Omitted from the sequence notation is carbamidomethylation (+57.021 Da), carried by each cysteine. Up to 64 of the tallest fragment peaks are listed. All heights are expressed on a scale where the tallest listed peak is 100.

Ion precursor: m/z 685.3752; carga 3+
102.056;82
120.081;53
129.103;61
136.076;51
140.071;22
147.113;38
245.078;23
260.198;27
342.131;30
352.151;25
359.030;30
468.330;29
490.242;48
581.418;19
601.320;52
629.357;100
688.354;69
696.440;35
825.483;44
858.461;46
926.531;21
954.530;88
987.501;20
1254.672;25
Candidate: RLVVLDEELEGISPDELK
Confidence: very high
Modifications: none; Molecular formula: C90H152N22O32; Precursor mass error: +4.6 ppm; Intensity explained: 66%; Order not fixed by the main ion series: R1-V4, G11-I12, P14-E16
Explained peaks:
954.530: b8
102.056: imm(E)
688.354: y6
129.103: y1-H2O
601.320: y5
858.461: y8
825.483: b7
147.113: y1
696.440: b6
342.131: PDE internal
468.330: b4
260.198: y2
245.078: DE internal
926.531: a8
987.501: y9
581.418: b5

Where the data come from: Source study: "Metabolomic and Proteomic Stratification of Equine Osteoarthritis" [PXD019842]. Species of origin: Equus caballus. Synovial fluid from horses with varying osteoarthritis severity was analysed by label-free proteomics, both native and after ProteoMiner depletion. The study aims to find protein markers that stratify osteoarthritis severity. Sample details: material: synovial fluid; extract: ProteoMiner depleted. Protein digestion was performed with trypsin. The spectra were recorded on Q Exactive.